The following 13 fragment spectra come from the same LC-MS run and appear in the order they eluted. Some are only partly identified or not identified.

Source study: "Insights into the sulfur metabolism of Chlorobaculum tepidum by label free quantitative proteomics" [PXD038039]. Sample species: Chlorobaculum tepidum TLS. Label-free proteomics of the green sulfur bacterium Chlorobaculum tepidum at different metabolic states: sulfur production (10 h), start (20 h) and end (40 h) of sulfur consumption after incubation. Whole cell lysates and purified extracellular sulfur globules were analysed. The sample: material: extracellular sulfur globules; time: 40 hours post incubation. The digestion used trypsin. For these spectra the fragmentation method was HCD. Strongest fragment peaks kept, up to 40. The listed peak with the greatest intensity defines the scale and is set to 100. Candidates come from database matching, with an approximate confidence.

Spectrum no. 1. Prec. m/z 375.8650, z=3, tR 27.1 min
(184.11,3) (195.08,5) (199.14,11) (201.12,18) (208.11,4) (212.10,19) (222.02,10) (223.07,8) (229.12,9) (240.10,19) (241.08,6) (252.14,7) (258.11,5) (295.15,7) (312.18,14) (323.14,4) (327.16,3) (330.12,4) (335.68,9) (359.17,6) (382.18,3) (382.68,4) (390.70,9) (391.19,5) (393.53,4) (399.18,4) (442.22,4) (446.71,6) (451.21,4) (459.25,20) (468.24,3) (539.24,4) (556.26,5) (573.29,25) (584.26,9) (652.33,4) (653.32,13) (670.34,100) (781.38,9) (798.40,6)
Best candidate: VVEQPNFHR
Match probability: 99%
Not ruled out: none
Molecular formula: C50H76N16O14 | Stretches of unproven order: H8-R9
Fragment annotation:
mz,ion
184.11,int(PN-CO)
199.14,b2
201.12,int(VE-CO)
212.10,int(PN)
229.12,int(VE)
240.10,int(EQ-H2O)
258.11,int(EQ)
295.15,y2-NH3
312.18,y2
327.16,y5-NH3++
335.68,y5++
359.17,int(PNF)
391.19,y6-NH3++
399.18,int(NFH)
442.22,y3-NH3
459.25,y3
556.26,y4-NH3
573.29,y4
653.32,y5-NH3
670.34,y5
781.38,y6-NH3
798.40,y6

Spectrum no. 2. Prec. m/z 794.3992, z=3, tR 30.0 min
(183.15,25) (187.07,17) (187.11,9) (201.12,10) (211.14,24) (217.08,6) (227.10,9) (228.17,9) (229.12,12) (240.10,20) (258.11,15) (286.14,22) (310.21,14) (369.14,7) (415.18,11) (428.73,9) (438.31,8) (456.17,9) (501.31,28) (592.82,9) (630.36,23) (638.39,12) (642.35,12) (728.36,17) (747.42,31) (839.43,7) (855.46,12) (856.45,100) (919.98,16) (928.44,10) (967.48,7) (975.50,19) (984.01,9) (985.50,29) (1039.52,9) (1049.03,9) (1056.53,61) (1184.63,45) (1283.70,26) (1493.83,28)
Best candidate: ADVEQESEPIVKAEPEEPTRK
Match probability: 99%
Not ruled out: none
Molecular formula: C101H165N27O39 | Stretches of unproven order: A1-D2, S7-E8, P9-I10, P15-E16, P18-K21
Fragment annotation:
mz,ion
183.15,int(PI-CO)
187.07,b2
201.12,int(VE-CO)
211.14,int(PI)
217.08,int(ES)
227.10,int(EP)
228.17,int(VK)
229.12,int(VE)
240.10,int(EQ-H2O)
258.11,int(EQ)
286.14,b3
310.21,int(PIV)
415.18,b4
428.73,y7++
438.31,int(PIVK)
501.31,y4
592.82,y10++
630.36,y5
638.39,int(PIVKAE)
642.35,y11++
747.42,y13++
839.43,y7-NH3
855.46,y15++
856.45,y7
919.98,y16++
967.48,y8-H2O
975.50,y17-NH3++
984.01,y17++
985.50,y8
1056.53,y9
1184.63,y10
1283.70,y11
1493.83,y13

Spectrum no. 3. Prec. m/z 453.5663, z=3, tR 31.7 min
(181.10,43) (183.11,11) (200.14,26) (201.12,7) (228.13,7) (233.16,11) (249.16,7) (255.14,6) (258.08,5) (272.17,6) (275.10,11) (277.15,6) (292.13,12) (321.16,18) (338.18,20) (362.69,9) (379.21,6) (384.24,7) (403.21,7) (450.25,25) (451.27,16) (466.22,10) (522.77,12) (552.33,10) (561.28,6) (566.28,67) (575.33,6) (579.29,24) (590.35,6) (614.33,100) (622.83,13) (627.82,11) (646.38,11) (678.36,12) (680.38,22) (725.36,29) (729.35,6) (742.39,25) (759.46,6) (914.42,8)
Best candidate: NLSINREEMPR
Match probability: 99%
Not ruled out: none
Molecular formula: C55H95N19O19S | Stretches of unproven order: N5-E8, P10-R11
Fragment annotation:
mz,ion
200.14,a2
228.13,b2
255.14,y2-NH3
272.17,y2
403.21,y3
466.22,y7++
522.77,y8++
566.28,y9++
622.83,y10++
680.38,b6-H2O
914.42,y7-NH3
Probably co-isolated: LNRPAQVEAGFR/3 at m/z 453.25, with y3 379.21, b3 384.24, y4 450.25, b5 552.33, y5 579.29, y6 678.36

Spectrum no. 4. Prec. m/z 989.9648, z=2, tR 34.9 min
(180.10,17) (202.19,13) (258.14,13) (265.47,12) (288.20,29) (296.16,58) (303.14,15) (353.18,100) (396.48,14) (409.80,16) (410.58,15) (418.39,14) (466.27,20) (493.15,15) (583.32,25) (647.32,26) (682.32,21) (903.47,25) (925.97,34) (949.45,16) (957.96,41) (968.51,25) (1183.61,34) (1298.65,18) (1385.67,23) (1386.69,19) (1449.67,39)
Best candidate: (pyro)-QALGLSDSQEQKM(ox)M(ox)ELR
Match probability: 90%
Not ruled out: none
Molecular formula: C80H135N23O31S2 | Stretches of unproven order: Q1-L3, S6-E15, L16-R17
Fragment annotation:
mz,ion
258.14,int(GLS)
288.20,y2
296.16,b3
353.18,b4
466.27,b5
647.32,y5-CH4SO
903.47,y7-CH4SO
949.45,y7-H2O
957.96,parent-CH4SO++

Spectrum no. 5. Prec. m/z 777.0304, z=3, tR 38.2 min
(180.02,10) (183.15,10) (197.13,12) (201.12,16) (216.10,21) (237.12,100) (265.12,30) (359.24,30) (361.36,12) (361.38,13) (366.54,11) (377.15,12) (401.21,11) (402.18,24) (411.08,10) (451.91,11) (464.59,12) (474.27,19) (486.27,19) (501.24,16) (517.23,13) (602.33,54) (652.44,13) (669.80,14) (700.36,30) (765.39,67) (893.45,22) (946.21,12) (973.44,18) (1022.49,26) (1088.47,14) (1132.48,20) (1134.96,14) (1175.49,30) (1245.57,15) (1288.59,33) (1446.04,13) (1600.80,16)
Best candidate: SKGNVVDPFESM(ox)EQYGADAIR
Match probability: 90%
Not ruled out: none
Molecular formula: C99H153N27O36S | Stretches of unproven order: S1-V5, V6-D7, P8-M12, G16-A17, A19-R21
Fragment annotation:
mz,ion
359.24,y3
474.27,y4
486.27,b5
602.33,y6
700.36,b7
765.39,y7
893.45,y8
1022.49,y9

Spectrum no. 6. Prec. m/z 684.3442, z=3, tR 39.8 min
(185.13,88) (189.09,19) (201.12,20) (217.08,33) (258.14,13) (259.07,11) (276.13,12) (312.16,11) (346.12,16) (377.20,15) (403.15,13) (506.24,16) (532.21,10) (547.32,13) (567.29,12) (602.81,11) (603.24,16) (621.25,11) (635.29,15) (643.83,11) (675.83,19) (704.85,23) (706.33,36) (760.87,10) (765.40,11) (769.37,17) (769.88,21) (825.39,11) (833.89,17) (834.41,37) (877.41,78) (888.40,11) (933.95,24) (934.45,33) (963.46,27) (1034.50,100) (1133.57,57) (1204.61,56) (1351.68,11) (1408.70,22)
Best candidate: ALISEEGFAVAEKAEETEK
Match probability: 99%
Not ruled out: none
Molecular formula: C89H143N21O34 | Stretches of unproven order: A1-L2, E12-K13, T17-K19
Fragment annotation:
mz,ion
185.13,b2
189.09,int(SE-CO)
201.12,int(IS)
217.08,int(SE)
258.14,y2-H2O
276.13,int(GFA)
346.12,int(SEE)
377.20,y3
403.15,int(SEEG)
506.24,y4
567.29,y10++
602.81,y11++
635.29,y5
704.85,y13++
706.33,y6
769.37,y14++
769.88,y14++ M+1
833.89,y15++
877.41,y16++
933.95,y17++
934.45,y17++ M+1
963.46,y8
1034.50,y9
1133.57,y10
1204.61,y11
1351.68,y12
1408.70,y13

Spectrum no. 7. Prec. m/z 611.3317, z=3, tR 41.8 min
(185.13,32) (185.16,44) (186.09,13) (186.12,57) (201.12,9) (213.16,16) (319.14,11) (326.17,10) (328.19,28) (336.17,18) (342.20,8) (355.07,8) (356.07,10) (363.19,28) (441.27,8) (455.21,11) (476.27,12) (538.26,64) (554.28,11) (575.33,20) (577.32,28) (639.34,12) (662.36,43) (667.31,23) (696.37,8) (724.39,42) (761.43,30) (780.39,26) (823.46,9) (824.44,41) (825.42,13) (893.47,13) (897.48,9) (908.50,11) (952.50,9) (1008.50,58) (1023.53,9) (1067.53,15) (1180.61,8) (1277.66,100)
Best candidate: AIGQGKPLDEVFTISEK
Match probability: 99%
Not ruled out: none
Molecular formula: C82H134N20O27 | Stretches of unproven order: A1-I2, G3-K6, S15-K17
Fragment annotation:
mz,ion
185.13,b2
326.17,int(PLD)
363.19,y3
455.21,int(PLDE)
476.27,y4
554.28,int(PLDEV)
577.32,y5
639.34,y11++
724.39,y6
823.46,y7
824.44,y15++
952.50,y8
1067.53,y9
1180.61,y10
1277.66,y11
Probably co-isolated: AGADFVSPFVGR/2 at m/z 611.81, with y5 575.33, y6 662.36, y7 761.43, y8 908.50, y9 1023.53

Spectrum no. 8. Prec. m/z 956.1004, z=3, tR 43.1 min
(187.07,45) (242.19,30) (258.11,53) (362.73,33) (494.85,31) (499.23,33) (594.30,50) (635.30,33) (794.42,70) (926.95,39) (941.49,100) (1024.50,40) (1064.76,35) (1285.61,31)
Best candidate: DAAEQQERPDNEGQDELFSIGQSFR
Match probability: 60%
Not ruled out: none of these, probability 40%
Fragment annotation:
mz,ion
187.07,b2
258.11,b3
594.30,y5
794.42,y7
941.49,y8

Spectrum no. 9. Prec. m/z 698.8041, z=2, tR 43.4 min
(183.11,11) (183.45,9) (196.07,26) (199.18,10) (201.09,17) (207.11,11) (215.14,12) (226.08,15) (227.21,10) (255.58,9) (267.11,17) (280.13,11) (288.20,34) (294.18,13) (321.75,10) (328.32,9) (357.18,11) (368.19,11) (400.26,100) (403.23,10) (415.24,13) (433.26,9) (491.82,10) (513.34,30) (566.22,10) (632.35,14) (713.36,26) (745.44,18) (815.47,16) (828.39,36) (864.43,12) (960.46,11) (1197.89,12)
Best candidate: (pyro)-QDENVDFYDLR
Match probability: 90%
Not ruled out: none
Molecular formula: C61H85N15O23 | Stretches of unproven order: Q1-V5, F7-Y8, L10-R11
Fragment annotation:
mz,ion
288.20,y2
357.18,y5++
403.23,y3
713.36,y5
828.39,y6

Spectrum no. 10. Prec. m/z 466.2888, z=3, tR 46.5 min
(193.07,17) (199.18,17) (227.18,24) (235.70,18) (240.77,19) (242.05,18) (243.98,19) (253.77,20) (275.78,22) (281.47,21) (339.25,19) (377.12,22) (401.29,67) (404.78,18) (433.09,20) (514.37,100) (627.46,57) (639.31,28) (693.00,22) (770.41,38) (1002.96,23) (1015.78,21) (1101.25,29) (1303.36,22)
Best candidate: DSGKPATLILLIR
Match probability: 90%
Not ruled out: none
Molecular formula: C63H113N17O18 | Stretches of unproven order: D1-L8, L11-R13
Fragment annotation:
mz,ion
199.18,int(LI-CO)
227.18,int(LI)
401.29,y3
514.37,y4
627.46,y5
639.31,b7-H2O
770.41,b8

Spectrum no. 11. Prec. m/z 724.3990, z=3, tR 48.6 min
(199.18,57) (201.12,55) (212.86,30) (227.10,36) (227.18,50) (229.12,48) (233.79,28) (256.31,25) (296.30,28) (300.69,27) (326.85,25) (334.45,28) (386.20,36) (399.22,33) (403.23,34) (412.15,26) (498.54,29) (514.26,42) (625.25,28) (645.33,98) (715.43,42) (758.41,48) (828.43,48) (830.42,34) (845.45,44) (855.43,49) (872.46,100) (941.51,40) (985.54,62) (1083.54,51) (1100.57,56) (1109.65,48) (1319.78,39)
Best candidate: ILFNQTAGLIDLNLNQQQK
Match probability: 90%
Not ruled out: none
Molecular formula: C96H159N27O30 | Stretches of unproven order: F3-G8, N15-Q16, Q17-K19
Fragment annotation:
mz,ion
199.18,a2
201.12,int(ID-CO)
227.18,b2
229.12,int(ID)
386.20,y3-NH3
399.22,int(GLID)
403.23,y3
514.26,y4-NH3
645.33,y5
758.41,y6
828.43,b8-NH3
845.45,b8
855.43,y7-NH3
872.46,y7
941.51,b9-NH3
985.54,y8
1083.54,y9-NH3
1100.57,y9

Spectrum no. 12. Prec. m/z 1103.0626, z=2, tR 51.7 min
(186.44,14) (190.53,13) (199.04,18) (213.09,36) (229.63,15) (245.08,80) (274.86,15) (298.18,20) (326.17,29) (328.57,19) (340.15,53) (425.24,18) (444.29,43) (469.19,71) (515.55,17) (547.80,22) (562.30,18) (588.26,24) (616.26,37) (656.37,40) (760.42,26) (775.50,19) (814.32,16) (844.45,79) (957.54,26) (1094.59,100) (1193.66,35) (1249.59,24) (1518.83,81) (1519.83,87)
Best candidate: (pyro)-QLDEFAPDIVHISTPDIVGR
Match probability: 99%
Not ruled out: none
Molecular formula: C99H153N25O32 | Stretches of unproven order: Q1-D3, P7-I9, S13-T14, P15-D16, I17-R20
Fragment annotation:
mz,ion
213.09,int(PD)
245.08,int(DE)
326.17,int(PDI)
340.15,b3
425.24,int(PDIV)
444.29,y4
469.19,b4
547.80,y10++
562.30,int(PDIVH)
588.26,a5
616.26,b5
656.37,y6
844.45,y8
957.54,y9
1094.59,y10
1193.66,y11
1518.83,y14
1519.83,y14 M+1

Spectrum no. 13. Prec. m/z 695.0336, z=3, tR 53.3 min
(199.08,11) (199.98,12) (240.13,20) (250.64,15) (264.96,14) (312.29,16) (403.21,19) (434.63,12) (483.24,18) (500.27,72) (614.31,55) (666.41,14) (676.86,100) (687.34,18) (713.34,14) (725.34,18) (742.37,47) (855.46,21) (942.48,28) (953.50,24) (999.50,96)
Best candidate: AGTDLDLATLIGSIQNPPMR
Match probability: 90%
Not ruled out: none
Molecular formula: C89H151N25O30S | Stretches of unproven order: A1-I11, P18-R20
Fragment annotation:
mz,ion
250.64,y4++
403.21,y3
483.24,y4-NH3
500.27,y4
614.31,y5
725.34,y6-NH3
742.37,y6
855.46,y7
942.48,y8
953.50,b10-H2O
999.50,y9